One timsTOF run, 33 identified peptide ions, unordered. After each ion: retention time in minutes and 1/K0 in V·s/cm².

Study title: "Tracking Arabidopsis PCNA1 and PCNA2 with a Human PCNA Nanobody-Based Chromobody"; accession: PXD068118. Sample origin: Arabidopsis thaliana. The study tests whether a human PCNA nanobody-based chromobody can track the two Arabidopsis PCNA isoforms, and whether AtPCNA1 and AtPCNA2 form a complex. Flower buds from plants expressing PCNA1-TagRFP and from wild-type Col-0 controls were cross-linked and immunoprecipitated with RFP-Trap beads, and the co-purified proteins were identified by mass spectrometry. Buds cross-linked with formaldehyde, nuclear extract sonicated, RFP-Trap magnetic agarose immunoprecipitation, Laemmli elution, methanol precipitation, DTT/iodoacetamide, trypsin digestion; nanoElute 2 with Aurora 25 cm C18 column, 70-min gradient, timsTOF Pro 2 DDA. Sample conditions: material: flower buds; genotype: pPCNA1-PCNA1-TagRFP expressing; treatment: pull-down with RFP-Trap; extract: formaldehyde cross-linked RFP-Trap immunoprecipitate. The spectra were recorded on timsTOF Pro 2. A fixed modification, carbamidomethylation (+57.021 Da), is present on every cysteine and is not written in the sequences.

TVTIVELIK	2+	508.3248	61.0	0.837
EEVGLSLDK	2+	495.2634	28.0	0.824
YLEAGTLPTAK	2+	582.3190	28.9	0.917
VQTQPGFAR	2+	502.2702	15.5	0.829
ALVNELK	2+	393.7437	24.0	0.775
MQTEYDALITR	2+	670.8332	37.7	0.959
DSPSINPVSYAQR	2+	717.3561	33.1	1.004
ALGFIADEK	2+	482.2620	35.2	0.837
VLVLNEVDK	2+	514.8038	35.2	0.855
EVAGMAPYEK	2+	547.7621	19.1	0.870
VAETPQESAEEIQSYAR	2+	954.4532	35.7	1.118
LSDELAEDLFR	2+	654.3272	63.6	0.947
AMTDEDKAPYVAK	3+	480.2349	15.6	0.825
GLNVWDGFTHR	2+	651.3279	48.9	0.967
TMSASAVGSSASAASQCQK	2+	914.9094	15.0	1.136
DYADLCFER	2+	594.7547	37.6	0.913
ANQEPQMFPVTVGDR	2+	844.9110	46.3	1.071
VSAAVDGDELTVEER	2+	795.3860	30.5	1.038
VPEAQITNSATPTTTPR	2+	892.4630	22.9	1.115
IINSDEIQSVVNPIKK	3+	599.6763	46.5	0.907
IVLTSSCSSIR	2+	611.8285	25.4	0.918
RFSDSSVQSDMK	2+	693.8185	14.5	0.979
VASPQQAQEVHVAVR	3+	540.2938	19.5	0.838
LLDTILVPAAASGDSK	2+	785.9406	58.7	1.047
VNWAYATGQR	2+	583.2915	25.9	0.889
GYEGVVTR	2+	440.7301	15.2	0.784
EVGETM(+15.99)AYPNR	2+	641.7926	13.3	0.914
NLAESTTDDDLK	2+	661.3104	17.9	0.940
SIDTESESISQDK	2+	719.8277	15.6	0.977
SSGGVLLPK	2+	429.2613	25.3	0.778
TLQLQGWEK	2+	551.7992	38.1	0.879
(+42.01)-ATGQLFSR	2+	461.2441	37.2	0.824
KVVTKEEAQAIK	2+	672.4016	11.9	0.963